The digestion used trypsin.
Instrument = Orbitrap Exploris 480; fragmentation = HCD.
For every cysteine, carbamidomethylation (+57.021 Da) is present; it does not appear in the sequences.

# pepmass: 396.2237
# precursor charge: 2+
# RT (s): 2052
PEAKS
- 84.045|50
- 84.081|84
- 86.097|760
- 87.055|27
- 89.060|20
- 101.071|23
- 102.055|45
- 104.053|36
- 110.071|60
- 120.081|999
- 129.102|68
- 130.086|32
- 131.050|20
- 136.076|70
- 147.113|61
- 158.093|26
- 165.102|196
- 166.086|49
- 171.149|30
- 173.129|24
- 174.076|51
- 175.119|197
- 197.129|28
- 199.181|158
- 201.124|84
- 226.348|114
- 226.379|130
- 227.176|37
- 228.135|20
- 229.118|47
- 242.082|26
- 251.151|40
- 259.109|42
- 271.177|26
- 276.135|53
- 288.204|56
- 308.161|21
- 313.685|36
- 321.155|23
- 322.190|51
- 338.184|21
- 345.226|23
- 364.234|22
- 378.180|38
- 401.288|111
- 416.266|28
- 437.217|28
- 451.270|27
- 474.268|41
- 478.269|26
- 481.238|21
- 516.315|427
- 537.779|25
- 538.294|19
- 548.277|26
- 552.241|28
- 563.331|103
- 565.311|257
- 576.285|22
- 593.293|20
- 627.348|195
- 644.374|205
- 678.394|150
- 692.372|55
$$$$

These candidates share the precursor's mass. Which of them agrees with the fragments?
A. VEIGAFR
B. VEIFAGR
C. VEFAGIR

Choice C, VEFAGIR. A count of matched b and y ions gives 5 for A, 4 for B and 7 for C.

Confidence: 99%
Annotation:
  120.081 imm F
  86.097 imm L/I
  175.119 y1
  563.331 y5
  201.124 a2
  288.204 y2
  692.372 y6
  276.135 internal-FAG
  84.045 imm E-H2O
  229.118 b2
  102.055 imm E
  416.266 y4
  271.177 y2-NH3
  158.093 y1-NH3
  345.226 y3